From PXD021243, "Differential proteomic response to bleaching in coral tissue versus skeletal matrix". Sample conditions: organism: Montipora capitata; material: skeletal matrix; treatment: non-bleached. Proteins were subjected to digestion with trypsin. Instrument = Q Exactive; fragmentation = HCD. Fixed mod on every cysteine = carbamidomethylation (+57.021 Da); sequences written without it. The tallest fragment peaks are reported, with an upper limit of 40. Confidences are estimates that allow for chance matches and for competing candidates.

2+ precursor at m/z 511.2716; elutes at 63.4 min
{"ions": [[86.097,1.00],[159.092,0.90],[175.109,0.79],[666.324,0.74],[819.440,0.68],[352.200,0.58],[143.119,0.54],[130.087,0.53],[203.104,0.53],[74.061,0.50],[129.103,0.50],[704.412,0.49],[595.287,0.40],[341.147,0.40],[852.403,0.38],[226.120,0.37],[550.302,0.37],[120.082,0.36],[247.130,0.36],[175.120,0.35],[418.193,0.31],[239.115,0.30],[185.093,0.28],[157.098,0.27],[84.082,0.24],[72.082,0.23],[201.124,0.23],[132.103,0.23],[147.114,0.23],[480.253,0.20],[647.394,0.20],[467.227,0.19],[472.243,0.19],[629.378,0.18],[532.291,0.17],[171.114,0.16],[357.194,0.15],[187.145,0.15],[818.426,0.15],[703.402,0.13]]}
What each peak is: y1 132.103; y2 247.130; y4 472.243; b2 239.115; b3 352.200; b5 550.302; b5-H2O 532.291; a1 74.061; internal-PQD 341.147; immonium L/I 86.097
Sequences that fit:
- THLPTPQDL 0.99
Bonds covered: 5 of 8
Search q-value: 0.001
Order not shown by the fragments: T1-H2, P4-T5, P6-Q7